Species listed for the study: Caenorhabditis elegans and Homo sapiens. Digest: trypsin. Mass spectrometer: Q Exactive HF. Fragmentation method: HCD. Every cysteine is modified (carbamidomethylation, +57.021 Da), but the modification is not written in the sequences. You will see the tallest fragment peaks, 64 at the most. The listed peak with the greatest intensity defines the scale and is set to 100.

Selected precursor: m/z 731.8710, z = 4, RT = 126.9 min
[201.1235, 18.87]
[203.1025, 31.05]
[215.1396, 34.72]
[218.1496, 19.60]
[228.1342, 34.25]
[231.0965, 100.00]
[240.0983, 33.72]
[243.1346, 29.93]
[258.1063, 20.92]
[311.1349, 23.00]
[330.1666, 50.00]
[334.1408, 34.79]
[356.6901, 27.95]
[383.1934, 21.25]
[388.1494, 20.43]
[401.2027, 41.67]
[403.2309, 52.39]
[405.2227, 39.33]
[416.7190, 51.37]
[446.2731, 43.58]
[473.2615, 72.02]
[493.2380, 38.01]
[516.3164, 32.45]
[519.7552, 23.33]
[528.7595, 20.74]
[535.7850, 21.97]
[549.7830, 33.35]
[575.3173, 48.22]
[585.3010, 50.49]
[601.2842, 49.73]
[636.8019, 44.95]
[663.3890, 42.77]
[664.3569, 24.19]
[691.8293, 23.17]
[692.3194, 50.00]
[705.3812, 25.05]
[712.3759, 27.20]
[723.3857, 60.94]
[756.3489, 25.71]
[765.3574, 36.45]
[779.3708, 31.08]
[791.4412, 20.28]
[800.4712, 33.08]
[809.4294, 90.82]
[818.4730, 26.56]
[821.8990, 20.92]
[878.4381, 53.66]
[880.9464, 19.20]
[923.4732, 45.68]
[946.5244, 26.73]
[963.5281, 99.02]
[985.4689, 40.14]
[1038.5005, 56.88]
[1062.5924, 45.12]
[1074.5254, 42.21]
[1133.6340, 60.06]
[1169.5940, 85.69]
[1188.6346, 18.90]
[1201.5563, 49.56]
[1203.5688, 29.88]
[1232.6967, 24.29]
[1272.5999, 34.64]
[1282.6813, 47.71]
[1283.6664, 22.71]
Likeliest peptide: LNQSQREELALIEQAYDNPHEALSR
Match probability: 99%
PTMs: none
Formula: C124H198N38O44
Calculated mass: 2923.4424 Da
Mass error: +4.3 ppm
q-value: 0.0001
Protein's organism: Caenorhabditis elegans
Precursor neutral mass: 2923.455 Da
Order taken from the database: L1-N2, Q3-E8, E13-Q14, A22-R25
Fragment annotation:
mz,ion
201.1235,int(LS)
215.1396,int(EL-CO)
228.1342,b2+
243.1346,int(EL)
356.6901,y6++
401.2027,int(EALS)
405.2227,y7++
446.2731,y4+
493.2380,b8++
519.7552,y9++
549.7830,b9++
575.3173,y5+
585.3010,b10++
601.2842,y10++
636.8019,y11++
691.8293,y12-H2O++
692.3194,y12-NH3++
712.3759,y6+
756.3489,y13-H2O++
765.3574,y13++
809.4294,y7+
821.8990,y14++
878.4381,y15++
923.4732,y8+
985.4689,b8+
1038.5005,y9+
1169.5940,b10+
1201.5563,y10+
1272.5999,y11+
1282.6813,b11+